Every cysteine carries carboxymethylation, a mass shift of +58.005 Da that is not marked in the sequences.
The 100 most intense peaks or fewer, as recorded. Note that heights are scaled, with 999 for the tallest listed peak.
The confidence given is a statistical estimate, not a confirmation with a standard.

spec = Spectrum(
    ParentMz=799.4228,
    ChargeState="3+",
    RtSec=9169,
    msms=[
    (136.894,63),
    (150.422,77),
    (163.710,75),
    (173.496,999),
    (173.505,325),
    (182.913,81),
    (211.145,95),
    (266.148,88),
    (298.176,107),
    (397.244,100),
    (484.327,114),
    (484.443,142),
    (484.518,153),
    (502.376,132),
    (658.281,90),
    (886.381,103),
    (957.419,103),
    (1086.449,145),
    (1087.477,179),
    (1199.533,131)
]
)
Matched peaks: 658.28 y5, 886.38 y7, 957.42 y8, 1086.45 y9, 1199.53 y10, 211.15 b2, 298.18 b3, 397.24 b4
Peptide: LPSVLISSVSTLLEADLGQHCR (0.90)
Precursor error: +2.0 ppm
Cleavages seen: 8 of 21
Protein match: Unhealthy ribosome biogenesis protein 2 homolog (URB2, Q14146)

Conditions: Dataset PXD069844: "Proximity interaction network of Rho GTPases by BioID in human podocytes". Organism: Homo sapiens. The sample was digested using trypsin. Data were collected on Orbitrap Fusion.